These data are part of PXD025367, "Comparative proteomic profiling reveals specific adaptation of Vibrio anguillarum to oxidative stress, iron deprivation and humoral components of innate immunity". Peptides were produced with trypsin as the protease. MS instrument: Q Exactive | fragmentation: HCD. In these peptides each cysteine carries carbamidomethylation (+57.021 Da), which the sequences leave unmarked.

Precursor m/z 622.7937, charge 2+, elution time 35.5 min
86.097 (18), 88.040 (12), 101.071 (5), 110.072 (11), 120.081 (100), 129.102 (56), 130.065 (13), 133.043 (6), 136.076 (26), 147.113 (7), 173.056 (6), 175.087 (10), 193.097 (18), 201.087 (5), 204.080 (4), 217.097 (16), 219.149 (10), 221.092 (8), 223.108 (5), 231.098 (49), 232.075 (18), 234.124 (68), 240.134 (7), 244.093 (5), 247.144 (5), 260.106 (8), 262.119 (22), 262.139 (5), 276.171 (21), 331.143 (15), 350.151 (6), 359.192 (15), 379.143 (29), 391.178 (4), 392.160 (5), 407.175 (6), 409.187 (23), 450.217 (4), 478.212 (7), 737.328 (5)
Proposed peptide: NFFVCAFKPD (confidence 99%)
Calculated mass: 1243.5696 Da
Error: +2.6 ppm
Backbone bonds with an ion: 5 of 9
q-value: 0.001
Precursor neutral mass: 1243.573 Da
Annotation:
mz,ion
120.08,immonium F
234.12,a2
231.10,y2
379.14,internal CAF
409.19,b3
262.12,b2
276.17,internal FK
232.08,internal CA
359.19,y3
331.14,internal VCA
88.04,immonium D
219.15,internal FV-CO
260.11,internal VC
478.21,internal FVCA
133.04,immonium C(cam)
407.18,internal FVC
247.14,internal FV
392.16,b3-NH3
737.33,y6
204.08,internal CA-CO
391.18,b3-H2O